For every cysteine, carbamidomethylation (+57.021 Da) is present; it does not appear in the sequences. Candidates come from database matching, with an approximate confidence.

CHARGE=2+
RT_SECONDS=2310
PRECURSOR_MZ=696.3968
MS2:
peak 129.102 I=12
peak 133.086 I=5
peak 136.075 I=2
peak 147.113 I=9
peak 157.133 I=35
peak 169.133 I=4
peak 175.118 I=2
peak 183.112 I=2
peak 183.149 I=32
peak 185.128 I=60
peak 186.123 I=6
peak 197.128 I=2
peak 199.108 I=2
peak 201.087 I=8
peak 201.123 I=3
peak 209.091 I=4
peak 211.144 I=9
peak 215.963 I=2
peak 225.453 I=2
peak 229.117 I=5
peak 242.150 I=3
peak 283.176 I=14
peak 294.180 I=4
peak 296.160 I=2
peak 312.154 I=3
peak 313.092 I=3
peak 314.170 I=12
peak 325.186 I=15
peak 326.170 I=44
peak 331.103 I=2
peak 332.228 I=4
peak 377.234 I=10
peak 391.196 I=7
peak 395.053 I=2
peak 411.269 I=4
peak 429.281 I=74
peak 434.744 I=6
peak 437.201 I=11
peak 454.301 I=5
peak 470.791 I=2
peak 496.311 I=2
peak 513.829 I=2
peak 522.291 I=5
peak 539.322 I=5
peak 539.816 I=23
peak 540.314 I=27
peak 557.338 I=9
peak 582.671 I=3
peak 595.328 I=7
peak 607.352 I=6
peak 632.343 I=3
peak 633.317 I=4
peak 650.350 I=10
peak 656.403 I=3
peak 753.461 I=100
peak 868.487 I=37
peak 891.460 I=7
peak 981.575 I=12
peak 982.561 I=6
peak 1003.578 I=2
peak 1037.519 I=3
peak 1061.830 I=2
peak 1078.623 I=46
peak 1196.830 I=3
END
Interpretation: LAEPLDPVQPGKK [0.99]
Modified residues: none; Error: -2.1 ppm; Protein match: Cytoplasmic aconitate hydratase (ACO1, P21399); Protein's organism: Homo sapiens; Residues the ladder does not order: L1-A2, G11-K12
Peak identities: 753.46 is y7, 429.28 is y4, 185.13 is b2, 1078.62 is y10, 326.17 is int(PLD), 868.49 is y8, 157.13 is a2, 183.15 is int(PL-CO), 540.31 is y5-NH3, 539.82 is y10²⁺, 325.19 is int(PVQ), 283.18 is int(PGK), 314.17 is b3, 129.10 is y1-H2O, 981.58 is y9, 650.35 is int(PLDPVQ), 377.23 is y7²⁺, 147.11 is y1, 211.14 is int(PL), 557.34 is y5, 201.09 is int(AE), 595.33 is y11-H2O²⁺, 607.35 is int(PVQPGK), 186.12 is int(GK), 434.74 is y8²⁺, 229.12 is int(LD), 522.29 is int(PLDPV), 411.27 is y4-H2O, 169.13 is int(PV-CO), 332.23 is y3, 312.15 is int(DPV), 656.40 is y6, 201.12 is int(LD-CO), 296.16 is b3-H2O, 197.13 is int(PV)

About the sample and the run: organism=Homo sapiens. Sample conditions: clinical group: histologically normal; time: adult; material: retina; extract: basic reversed-phase peptide fractionation; method: basic reversed-phase fractionation, LTQ Orbitrap Elite; fraction: 02. Method used for fragmentation: HCD.